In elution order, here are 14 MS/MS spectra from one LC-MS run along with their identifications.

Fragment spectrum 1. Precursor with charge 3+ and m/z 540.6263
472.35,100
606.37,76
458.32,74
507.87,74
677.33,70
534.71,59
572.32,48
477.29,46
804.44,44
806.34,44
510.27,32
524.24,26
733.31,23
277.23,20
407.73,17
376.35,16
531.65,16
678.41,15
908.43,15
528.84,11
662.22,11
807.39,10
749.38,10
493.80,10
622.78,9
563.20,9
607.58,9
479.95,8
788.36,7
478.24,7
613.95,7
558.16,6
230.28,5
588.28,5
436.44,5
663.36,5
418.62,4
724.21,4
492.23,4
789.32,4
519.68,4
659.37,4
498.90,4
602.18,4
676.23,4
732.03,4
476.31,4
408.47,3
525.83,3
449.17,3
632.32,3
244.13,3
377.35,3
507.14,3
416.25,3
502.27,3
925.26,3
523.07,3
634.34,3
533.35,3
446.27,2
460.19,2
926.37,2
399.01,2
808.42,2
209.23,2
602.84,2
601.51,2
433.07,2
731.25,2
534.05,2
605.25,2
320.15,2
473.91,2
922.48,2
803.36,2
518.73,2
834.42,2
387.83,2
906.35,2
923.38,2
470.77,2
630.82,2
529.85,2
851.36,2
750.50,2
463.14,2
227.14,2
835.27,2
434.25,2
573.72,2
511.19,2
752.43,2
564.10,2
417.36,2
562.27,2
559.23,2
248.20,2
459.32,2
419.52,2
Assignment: [TMT6plex]-MMAVSGHAETK[TMT6plex], 0.99
Modifications: a TMT 6/10/11-plex tag on the N-terminus and a TMT 6/10/11-plex tag on K11
Calculated mass: 1618.8577 Da
Precursor error: -0.4 ppm
Intensity explained: 59%
Assigned peaks: {"376.35": "y1", "477.29": "y2", "606.37": "y3", "677.33": "y4", "407.73": "y5++", "492.23": "b2", "662.22": "b4", "749.38": "b5", "806.34": "b6", "472.35": "b7++", "507.87": "b8++", "572.32": "b9++", "622.78": "b10++", "588.28": "y3-H2O", "659.37": "y4-H2O", "788.36": "b6-H2O", "563.20": "b3 or b9-H2O++", "534.71": "parent-H2O+++", "377.35": "y1 iso1", "478.24": "y2 iso1", "663.36": "b4 iso1", "678.41": "y4 iso1", "750.50": "b5 iso1", "789.32": "b6-H2O iso1", "807.39": "b6 iso1"}

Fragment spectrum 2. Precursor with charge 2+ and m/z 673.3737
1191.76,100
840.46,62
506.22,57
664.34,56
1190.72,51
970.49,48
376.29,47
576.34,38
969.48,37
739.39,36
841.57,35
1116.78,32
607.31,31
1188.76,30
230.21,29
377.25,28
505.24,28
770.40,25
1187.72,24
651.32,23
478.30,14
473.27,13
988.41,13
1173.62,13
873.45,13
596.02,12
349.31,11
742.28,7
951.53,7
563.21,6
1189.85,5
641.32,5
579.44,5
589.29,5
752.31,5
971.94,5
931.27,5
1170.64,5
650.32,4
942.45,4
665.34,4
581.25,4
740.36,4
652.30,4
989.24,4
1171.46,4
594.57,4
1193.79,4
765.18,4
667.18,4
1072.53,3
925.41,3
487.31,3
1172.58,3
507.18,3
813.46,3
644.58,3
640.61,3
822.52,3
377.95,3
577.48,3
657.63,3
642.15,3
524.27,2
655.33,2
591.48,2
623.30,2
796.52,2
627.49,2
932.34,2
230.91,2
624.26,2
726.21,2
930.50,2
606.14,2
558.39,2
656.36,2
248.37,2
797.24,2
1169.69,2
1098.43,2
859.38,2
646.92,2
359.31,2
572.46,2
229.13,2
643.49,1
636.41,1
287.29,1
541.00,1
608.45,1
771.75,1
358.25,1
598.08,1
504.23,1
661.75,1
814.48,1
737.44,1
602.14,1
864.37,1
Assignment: [TMT6plex]-FQ[Deamidated]TYAEK[TMT6plex], 0.99
Modifications: a TMT 6/10/11-plex tag on the N-terminus, deamidation on Q2 and a TMT 6/10/11-plex tag on K7
Calculated mass: 1344.7331 Da
Precursor error: -0.2 ppm
Intensity explained: 54%
Assigned peaks: {"376.29": "y1", "505.24": "y2", "576.34": "y3", "739.39": "y4", "840.46": "y5", "969.48": "y6", "377.25": "b1", "506.22": "b2", "607.31": "b3", "770.40": "b4", "970.49": "b6", "487.31": "y2-H2O", "822.52": "y5-H2O", "951.53": "y6-H2O", "589.29": "b3-H2O", "752.31": "b4-H2O", "349.31": "a1", "478.30": "a2", "579.44": "a3", "813.46": "a5", "942.45": "a6", "664.34": "parent-H2O++", "507.18": "b2 iso1", "577.48": "y3 iso1", "608.45": "b3 iso1", "740.36": "y4 iso1", "841.57": "y5 iso1"}

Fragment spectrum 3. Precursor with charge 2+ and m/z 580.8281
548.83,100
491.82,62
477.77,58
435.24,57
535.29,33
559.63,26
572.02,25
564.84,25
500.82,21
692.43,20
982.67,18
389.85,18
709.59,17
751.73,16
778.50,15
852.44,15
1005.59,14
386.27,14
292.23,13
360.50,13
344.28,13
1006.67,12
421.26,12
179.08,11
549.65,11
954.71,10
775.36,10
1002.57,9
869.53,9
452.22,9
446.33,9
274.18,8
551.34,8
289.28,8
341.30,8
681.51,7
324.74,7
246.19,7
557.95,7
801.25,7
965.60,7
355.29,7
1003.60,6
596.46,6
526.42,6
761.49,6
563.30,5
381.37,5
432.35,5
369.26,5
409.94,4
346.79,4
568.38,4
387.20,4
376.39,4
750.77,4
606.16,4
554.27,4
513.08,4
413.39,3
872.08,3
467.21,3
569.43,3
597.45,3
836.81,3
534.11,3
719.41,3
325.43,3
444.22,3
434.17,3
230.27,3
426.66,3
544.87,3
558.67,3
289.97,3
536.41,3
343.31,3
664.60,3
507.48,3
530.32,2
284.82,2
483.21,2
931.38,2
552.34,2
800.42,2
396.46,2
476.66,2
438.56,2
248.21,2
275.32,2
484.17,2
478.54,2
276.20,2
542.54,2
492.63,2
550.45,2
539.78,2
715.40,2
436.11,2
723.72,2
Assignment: [TMT6plex]-RPIIC[Carbamidomethyl]LC[Carbamidomethyl], 0.98
Modifications: a TMT 6/10/11-plex tag on the N-terminus, carbamidomethylation on C5 and carbamidomethylation on C7
Calculated mass: 1159.6409 Da
Precursor error: +0.7 ppm
Intensity explained: 27%
Assigned peaks: {"179.08": "y1", "292.23": "y2", "452.22": "y3", "775.36": "y6", "386.27": "b1", "596.46": "b3", "709.59": "b4", "869.53": "b5", "982.67": "b6", "491.82": "b6++", "274.18": "y2-H2O", "434.17": "y3-H2O", "692.43": "b4-NH3", "852.44": "b5-NH3", "965.60": "b6-NH3", "568.38": "a3", "681.51": "a4", "572.02": "parent-H2O++", "387.20": "b1 iso1"}

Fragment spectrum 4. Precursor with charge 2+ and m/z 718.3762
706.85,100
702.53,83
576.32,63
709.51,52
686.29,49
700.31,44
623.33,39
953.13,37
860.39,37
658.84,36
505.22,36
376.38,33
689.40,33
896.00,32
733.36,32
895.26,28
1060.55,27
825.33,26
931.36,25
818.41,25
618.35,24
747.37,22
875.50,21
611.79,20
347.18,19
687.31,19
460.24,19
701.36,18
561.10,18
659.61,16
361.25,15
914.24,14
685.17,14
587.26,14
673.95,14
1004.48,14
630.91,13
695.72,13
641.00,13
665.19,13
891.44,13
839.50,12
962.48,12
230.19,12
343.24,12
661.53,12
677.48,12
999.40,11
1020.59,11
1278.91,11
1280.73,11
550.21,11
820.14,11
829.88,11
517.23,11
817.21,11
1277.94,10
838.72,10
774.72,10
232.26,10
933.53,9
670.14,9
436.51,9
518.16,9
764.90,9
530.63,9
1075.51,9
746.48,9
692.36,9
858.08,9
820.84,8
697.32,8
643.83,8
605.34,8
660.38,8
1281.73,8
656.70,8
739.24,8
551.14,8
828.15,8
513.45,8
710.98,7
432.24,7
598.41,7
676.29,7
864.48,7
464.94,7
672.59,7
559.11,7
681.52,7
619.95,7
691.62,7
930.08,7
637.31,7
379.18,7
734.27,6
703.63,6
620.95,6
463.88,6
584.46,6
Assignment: NVM[Oxidation]AEWLAEK[TMT6plex], 0.99
Modifications: oxidation on M3 and a TMT 6/10/11-plex tag on K10
Calculated mass: 1434.7380 Da
Precursor error: -0.1 ppm
Intensity explained: 27%
Assigned peaks: {"376.38": "y1", "505.22": "y2", "576.32": "y3", "689.40": "y4", "875.50": "y5", "1004.48": "y6", "1075.51": "y7", "611.79": "y8++", "661.53": "y9++", "361.25": "b3", "432.24": "b4", "561.10": "b5", "747.37": "b6", "860.39": "b7", "931.36": "b8", "1060.55": "b9", "343.24": "b3-H2O", "709.51": "parent-H2O++"}

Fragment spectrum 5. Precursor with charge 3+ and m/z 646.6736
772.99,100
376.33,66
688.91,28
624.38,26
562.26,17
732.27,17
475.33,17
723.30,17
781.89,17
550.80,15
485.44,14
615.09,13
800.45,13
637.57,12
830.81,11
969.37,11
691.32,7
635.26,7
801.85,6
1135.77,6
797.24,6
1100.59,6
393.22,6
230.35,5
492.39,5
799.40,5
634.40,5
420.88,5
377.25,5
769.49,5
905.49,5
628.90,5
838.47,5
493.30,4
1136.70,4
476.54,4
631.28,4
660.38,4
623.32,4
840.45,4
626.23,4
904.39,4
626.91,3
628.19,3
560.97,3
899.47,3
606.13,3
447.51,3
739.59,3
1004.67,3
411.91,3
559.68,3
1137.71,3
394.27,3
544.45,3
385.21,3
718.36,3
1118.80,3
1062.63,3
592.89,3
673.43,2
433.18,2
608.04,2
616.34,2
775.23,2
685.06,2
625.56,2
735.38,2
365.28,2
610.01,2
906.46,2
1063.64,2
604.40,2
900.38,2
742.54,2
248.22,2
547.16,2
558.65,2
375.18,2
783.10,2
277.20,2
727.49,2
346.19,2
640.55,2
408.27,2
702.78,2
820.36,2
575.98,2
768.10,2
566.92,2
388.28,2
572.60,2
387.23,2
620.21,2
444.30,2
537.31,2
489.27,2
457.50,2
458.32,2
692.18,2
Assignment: [TMT6plex]-QDPAQAEMFESVK[TMT6plex], 0.99
Modifications: a TMT 6/10/11-plex tag on the N-terminus and a TMT 6/10/11-plex tag on K13
Calculated mass: 1936.9970 Da
Precursor error: +1.0 ppm
Intensity explained: 57%
Assigned peaks: {"376.33": "y1", "475.33": "y2", "562.26": "y3", "691.32": "y4", "838.47": "y5", "840.45": "b6", "550.80": "b8++", "624.38": "b9++", "688.91": "b10++", "732.27": "b11++", "615.09": "b9-H2O++", "723.30": "b11-H2O++", "772.99": "b12-H2O++", "485.44": "y6++ or b7++", "781.89": "b12++ or y12-H2O++", "969.37": "b7 or y6", "377.25": "y1 iso1", "692.18": "y4 iso1"}

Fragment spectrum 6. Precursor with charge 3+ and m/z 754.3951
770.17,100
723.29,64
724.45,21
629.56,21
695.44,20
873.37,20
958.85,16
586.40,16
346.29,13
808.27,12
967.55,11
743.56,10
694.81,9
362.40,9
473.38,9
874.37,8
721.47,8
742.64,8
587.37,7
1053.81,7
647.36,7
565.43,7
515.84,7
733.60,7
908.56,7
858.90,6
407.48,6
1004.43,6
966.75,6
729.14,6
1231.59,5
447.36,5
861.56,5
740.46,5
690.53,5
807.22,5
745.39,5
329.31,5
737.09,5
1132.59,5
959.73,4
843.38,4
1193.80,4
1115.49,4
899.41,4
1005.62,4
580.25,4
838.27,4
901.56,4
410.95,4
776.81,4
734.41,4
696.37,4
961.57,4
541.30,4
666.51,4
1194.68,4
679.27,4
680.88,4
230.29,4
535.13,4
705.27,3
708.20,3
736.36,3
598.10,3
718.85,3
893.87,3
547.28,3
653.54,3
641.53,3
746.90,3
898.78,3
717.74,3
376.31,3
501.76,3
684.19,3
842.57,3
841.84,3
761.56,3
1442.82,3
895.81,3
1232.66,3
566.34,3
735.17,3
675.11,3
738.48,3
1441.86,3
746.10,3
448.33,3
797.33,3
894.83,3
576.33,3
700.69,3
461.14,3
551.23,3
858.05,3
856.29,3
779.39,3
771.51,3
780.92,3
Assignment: [TMT6plex]-ATALHPPIVQMPEWN[Deamidated]GNR, 0.98
Modifications: a TMT 6/10/11-plex tag on the N-terminus and deamidation on N15
Calculated mass: 2260.1626 Da
Precursor error: +0.4 ppm
Intensity explained: 55%
Assigned peaks: {"346.29": "y3", "461.14": "y4", "647.36": "y5", "873.37": "y7", "1004.43": "y8", "1132.59": "y9", "1231.59": "y10", "1441.86": "y12", "721.47": "y12++", "770.17": "y13++", "473.38": "b3", "586.40": "b4", "723.29": "b5", "362.40": "b5++", "629.56": "b10++", "694.81": "b11++", "743.56": "b12++", "808.27": "b13++", "958.85": "b15++", "587.37": "b4 iso1", "724.45": "b5 iso1", "874.37": "y7 iso1", "1005.62": "y8 iso1", "1232.66": "y10 iso1", "1442.82": "y12 iso1"}

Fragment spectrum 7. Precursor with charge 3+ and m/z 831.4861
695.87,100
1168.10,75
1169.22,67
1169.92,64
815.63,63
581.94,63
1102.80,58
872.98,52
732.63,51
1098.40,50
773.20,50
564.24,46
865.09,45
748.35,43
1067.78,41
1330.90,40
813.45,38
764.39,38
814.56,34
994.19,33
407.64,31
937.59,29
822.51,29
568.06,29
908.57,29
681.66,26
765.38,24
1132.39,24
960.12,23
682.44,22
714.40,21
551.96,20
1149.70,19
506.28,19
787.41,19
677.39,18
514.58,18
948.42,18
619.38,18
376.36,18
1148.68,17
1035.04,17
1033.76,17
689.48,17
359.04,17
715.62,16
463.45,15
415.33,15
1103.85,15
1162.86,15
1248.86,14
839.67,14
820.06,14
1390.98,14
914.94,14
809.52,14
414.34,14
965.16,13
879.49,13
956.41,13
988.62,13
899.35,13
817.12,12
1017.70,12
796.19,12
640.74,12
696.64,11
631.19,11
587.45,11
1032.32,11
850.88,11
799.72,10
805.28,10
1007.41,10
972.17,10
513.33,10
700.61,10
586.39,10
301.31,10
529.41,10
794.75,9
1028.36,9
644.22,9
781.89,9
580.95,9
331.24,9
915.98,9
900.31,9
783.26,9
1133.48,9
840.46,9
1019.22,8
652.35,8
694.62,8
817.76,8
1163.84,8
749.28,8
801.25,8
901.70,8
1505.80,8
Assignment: [TMT6plex]-EFLEGK[TMT6plex]PMPGIASLTSK[TMT6plex], 0.99
Modifications: a TMT 6/10/11-plex tag on the N-terminus, a TMT 6/10/11-plex tag on K6 and a TMT 6/10/11-plex tag on K17
Calculated mass: 2491.4329 Da
Precursor error: +1.4 ppm
Intensity explained: 41%
Assigned peaks: {"376.36": "y1", "463.45": "y2", "564.24": "y3", "677.39": "y4", "764.39": "y5", "948.42": "y7", "1102.80": "y9", "551.96": "y9++", "1330.90": "y11", "872.98": "y13++", "937.59": "y14++", "994.19": "y15++", "1067.78": "y16++", "359.04": "b1", "506.28": "b2", "619.38": "b3", "748.35": "b4", "805.28": "b5", "581.94": "b6++", "695.87": "b8++", "773.20": "b10++", "865.09": "b12++", "908.57": "b13++", "965.16": "b14++", "787.41": "b5-H2O", "331.24": "a1", "749.28": "b4 iso1", "765.38": "y5 iso1", "1103.85": "y9 iso1"}

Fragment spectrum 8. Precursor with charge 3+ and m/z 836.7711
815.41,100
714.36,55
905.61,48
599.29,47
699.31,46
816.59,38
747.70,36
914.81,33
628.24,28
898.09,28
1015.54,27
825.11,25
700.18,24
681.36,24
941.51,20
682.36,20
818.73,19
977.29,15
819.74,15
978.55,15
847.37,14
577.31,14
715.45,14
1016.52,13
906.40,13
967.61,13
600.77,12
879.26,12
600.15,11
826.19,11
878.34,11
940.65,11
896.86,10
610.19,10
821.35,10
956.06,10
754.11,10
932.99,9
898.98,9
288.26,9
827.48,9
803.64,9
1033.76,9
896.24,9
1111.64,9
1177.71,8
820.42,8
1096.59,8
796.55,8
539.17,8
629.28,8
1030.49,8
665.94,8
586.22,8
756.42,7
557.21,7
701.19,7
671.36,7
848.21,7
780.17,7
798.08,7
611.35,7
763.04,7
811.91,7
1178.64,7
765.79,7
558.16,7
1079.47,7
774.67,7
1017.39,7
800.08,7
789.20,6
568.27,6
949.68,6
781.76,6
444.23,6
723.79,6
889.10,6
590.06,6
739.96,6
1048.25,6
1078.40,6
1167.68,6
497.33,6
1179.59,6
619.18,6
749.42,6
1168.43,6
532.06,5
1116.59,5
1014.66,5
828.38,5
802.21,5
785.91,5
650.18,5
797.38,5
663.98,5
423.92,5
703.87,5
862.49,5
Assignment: ITGTALAAPAFTSQYTVTDPDVLR, 0.99
Modifications: none
Calculated mass: 2507.2908 Da
Precursor error: +0.3 ppm
Intensity explained: 48%
Assigned peaks: {"288.26": "y2", "599.29": "y5", "714.36": "y6", "815.41": "y7", "1015.54": "y9", "821.35": "y14++", "905.61": "y16++", "444.23": "b5", "628.24": "b7", "699.31": "b8", "796.55": "b9", "1014.66": "b11", "847.37": "b17++", "898.09": "b18++", "1167.68": "b23++", "967.61": "y18-H2O++", "681.36": "b8-H2O", "747.70": "b15++ or y13++", "600.15": "y5 iso1", "629.28": "b7 iso1", "700.18": "b8 iso1", "715.45": "y6 iso1", "816.59": "y7 iso1", "1016.52": "y9 iso1"}

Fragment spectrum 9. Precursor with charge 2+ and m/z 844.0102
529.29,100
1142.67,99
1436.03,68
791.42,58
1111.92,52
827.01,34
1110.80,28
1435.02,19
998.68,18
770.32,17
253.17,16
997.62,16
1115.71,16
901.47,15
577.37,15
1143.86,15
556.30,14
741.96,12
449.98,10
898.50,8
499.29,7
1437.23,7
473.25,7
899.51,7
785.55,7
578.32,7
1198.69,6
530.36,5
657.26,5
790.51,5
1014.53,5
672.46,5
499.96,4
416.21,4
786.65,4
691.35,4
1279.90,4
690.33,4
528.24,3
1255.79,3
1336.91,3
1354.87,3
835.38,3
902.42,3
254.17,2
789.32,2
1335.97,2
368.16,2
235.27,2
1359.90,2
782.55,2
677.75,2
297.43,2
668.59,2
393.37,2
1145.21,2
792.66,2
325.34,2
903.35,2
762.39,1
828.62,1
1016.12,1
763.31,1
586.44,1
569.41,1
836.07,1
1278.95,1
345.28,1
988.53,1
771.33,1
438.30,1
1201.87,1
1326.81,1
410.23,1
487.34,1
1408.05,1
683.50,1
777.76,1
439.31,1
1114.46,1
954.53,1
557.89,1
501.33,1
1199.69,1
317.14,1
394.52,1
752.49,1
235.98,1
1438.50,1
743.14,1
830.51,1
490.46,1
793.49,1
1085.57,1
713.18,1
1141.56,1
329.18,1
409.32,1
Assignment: [TMT6plex]-VSAGQLIVLPAGVPH, 0.90
Modifications: a TMT 6/10/11-plex tag on the N-terminus
Calculated mass: 1686.0031 Da
Precursor error: +1.6 ppm
Intensity explained: 17%
Assigned peaks: {"253.17": "y2", "577.37": "y6", "690.33": "y7", "416.21": "b2", "672.46": "b5", "785.55": "b6", "898.50": "b7", "997.62": "b8", "1110.80": "b9", "1335.97": "b12", "1435.02": "b13", "235.27": "y2-H2O", "578.32": "y6 iso1", "786.65": "b6 iso1"}

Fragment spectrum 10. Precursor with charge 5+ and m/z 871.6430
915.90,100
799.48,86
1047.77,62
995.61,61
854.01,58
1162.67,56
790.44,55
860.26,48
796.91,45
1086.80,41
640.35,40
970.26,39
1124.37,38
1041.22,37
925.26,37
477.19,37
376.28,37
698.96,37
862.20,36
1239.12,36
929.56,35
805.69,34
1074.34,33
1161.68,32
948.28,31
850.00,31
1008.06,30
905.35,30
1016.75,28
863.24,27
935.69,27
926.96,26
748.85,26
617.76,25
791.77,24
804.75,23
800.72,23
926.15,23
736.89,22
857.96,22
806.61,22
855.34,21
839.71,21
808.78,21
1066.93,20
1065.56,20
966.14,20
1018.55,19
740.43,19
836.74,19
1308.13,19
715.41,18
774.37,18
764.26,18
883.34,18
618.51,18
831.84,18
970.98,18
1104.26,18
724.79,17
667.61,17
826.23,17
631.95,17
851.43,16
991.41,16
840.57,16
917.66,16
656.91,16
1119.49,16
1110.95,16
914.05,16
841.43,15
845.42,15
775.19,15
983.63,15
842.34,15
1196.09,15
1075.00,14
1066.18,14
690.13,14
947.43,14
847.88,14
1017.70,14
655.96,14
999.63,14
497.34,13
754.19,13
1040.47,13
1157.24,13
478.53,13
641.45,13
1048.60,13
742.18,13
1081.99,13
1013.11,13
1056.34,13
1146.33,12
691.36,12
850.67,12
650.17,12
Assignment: [TMT6plex]-LQELEAEHGPYTPAQAEIDYQMYLVHINTEYTK[TMT6plex] picked at isotope +1, 0.98
Modifications: a TMT 6/10/11-plex tag on the N-terminus and a TMT 6/10/11-plex tag on K33
Calculated mass: 4352.1717 Da
Intensity explained: 16%
Assigned peaks: {"376.28": "y1", "477.19": "y2", "640.35": "y3", "805.69": "y11++", "799.48": "b12++", "847.88": "b13++", "1047.77": "b17++", "1104.26": "b18++", "1161.68": "b19++", "667.61": "b10++ or y9++", "641.45": "y3 iso1"}

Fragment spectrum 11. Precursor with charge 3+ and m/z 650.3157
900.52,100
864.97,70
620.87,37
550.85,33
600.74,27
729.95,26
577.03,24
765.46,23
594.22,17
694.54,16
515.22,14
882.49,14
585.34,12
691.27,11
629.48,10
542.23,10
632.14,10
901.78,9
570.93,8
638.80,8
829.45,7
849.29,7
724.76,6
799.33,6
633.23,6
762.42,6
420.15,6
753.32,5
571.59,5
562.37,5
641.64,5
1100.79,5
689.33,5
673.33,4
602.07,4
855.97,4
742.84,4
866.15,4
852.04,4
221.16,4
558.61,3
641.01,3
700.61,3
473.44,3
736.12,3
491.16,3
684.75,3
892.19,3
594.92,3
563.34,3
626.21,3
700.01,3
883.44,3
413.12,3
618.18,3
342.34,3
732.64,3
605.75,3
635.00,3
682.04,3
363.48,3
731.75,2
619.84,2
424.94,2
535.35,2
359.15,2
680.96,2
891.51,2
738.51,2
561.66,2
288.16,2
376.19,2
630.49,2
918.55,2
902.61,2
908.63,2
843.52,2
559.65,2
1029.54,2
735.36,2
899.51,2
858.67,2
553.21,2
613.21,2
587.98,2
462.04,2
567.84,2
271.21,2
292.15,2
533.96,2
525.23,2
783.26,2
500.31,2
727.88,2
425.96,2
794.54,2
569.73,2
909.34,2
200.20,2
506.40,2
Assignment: [TMT6plex]-GFGYVEFASAEAAQAAM, 0.90
Modifications: a TMT 6/10/11-plex tag on the N-terminus
Calculated mass: 1947.9240 Da
Precursor error: +0.7 ppm
Intensity explained: 58%
Assigned peaks: {"221.16": "y2", "420.15": "y4", "562.37": "y6", "691.27": "y7", "762.42": "y8", "849.29": "y9", "753.32": "b5", "882.49": "b6", "515.22": "b7++", "550.85": "b8++", "594.22": "b9++", "694.54": "b11++", "729.95": "b12++", "765.46": "b13++", "864.97": "b15++", "900.52": "b16++", "585.34": "b9-H2O++", "620.87": "b10-H2O++", "542.23": "b8-H2O++ or b8-NH3++", "883.44": "b6 iso1"}

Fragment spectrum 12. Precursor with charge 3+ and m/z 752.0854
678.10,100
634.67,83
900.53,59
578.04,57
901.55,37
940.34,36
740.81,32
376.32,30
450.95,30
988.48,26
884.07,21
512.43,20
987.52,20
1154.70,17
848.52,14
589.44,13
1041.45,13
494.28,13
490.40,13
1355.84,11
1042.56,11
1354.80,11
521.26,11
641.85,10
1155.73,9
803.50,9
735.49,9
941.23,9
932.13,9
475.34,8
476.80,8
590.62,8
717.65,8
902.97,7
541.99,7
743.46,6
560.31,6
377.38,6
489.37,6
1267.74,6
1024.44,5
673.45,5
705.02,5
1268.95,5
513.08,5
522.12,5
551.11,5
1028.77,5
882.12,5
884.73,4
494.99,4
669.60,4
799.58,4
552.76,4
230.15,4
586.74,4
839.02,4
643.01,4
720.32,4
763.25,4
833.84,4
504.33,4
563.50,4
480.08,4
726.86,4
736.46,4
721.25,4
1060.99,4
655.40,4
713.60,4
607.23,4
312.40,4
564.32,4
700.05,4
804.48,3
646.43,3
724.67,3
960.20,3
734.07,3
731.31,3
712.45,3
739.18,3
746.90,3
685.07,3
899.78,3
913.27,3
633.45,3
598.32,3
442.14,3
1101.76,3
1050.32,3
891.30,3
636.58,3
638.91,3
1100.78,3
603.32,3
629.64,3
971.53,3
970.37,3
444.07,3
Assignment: [TMT6plex]-N[Deamidated]FLDYSALLSPDVNVK[TMT6plex], 0.95
Modifications: a TMT 6/10/11-plex tag on the N-terminus, deamidation on N1 and a TMT 6/10/11-plex tag on K16
Calculated mass: 2253.2298 Da
Precursor error: +2.0 ppm
Intensity explained: 58%
Assigned peaks: {"376.32": "y1", "475.34": "y2", "589.44": "y3", "803.50": "y5", "900.53": "y6", "450.95": "y6++", "987.52": "y7", "494.28": "y7++", "1100.78": "y8", "720.32": "b4", "1041.45": "b7", "521.26": "b7++", "1154.70": "b8", "578.04": "b8++", "1267.74": "b9", "634.67": "b9++", "1354.80": "b10", "678.10": "b10++", "940.34": "b15++", "377.38": "y1 iso1", "804.48": "y5 iso1", "901.55": "y6 iso1", "1042.56": "b7 iso1", "1155.73": "b8 iso1", "1355.84": "b10 iso1"}

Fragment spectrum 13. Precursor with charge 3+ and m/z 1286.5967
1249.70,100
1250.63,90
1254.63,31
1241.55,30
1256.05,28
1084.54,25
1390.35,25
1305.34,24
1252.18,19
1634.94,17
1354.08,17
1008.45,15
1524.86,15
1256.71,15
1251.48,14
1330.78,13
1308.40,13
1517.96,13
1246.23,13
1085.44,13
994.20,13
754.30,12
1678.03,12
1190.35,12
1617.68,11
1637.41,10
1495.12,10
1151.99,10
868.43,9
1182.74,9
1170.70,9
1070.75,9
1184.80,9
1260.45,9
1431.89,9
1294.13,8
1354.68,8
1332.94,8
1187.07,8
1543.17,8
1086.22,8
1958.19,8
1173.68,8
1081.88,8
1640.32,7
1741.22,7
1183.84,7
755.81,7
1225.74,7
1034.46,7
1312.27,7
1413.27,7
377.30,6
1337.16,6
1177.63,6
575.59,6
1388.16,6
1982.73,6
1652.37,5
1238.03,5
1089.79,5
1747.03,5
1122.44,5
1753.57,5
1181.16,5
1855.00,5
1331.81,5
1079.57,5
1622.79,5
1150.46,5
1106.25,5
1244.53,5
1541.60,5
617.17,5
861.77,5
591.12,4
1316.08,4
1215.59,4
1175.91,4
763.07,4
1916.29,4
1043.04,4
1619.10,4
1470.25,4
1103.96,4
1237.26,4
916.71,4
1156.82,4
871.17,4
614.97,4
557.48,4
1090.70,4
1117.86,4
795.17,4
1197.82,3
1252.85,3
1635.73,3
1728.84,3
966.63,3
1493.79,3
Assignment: [TMT6plex]-VEVTNC[Carbamidomethyl]FAVPFEENDDGSTWFVDTNYITAMR picked at isotope +1, 0.98
Modifications: a TMT 6/10/11-plex tag on the N-terminus and carbamidomethylation on C6
Calculated mass: 3855.7599 Da
Intensity explained: 36%
Assigned peaks: {"377.30": "y3", "754.30": "y6", "868.43": "y7", "1084.54": "y9", "1330.78": "y11", "1617.68": "y13", "1182.74": "y20++", "1256.05": "y21++", "1354.08": "y23++", "557.48": "b3", "1079.57": "b7", "1150.46": "b8", "1249.70": "b9", "1493.79": "b11", "1622.79": "b12", "1495.12": "b24++", "1085.44": "y9 iso1", "1250.63": "b9 iso1", "1331.81": "y11 iso1"}

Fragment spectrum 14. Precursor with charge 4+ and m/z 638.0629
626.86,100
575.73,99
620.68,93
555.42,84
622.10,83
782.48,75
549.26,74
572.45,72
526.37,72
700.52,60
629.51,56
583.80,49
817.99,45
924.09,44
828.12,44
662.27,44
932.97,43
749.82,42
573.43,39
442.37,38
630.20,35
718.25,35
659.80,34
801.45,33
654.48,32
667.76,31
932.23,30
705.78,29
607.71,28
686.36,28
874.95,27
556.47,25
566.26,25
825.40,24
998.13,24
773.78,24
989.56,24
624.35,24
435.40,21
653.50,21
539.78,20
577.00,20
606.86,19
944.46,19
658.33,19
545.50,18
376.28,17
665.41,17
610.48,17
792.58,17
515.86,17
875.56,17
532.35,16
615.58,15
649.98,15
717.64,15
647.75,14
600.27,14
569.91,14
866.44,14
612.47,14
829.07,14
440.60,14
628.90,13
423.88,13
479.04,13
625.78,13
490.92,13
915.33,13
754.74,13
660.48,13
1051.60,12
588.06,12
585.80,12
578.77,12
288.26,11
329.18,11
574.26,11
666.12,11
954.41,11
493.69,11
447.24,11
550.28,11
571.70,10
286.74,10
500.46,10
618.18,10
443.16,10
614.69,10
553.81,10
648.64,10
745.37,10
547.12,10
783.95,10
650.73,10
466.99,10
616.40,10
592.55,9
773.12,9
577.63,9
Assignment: [TMT6plex]-VLIMDNAEDMVPEYLNFIR with a calcium ion in place of two protons (+37.947 Da) (unlocalised), 0.90
Assigned peaks: {"288.26": "y2", "435.40": "y3", "549.26": "y4", "662.27": "y5", "825.40": "y6", "954.41": "y7", "1051.60": "y8", "526.37": "y8++", "575.73": "y9++", "718.25": "y11++", "782.48": "y12++", "817.99": "y13++", "874.95": "y14++", "998.13": "y16++", "329.18": "b1", "442.37": "b2", "555.42": "b3", "686.36": "b4", "801.45": "b5", "700.52": "b10++", "749.82": "b11++", "944.46": "b14++", "550.28": "y4 iso1", "556.47": "b3 iso1"}

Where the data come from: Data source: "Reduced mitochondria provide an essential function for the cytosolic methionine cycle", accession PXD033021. Derived from Paratrimastix pyriformis. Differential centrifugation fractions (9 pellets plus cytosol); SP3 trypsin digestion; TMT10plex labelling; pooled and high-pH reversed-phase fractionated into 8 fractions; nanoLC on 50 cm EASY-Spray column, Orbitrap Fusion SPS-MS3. Sample details: material: cells; tmt channels: differential centrifugation subcellular fractions (LOPIT). Proteolysis was carried out with trypsin. Recorded with CID fragmentation (instrument: Orbitrap Fusion). Fragment tolerance: 0.5 m/z.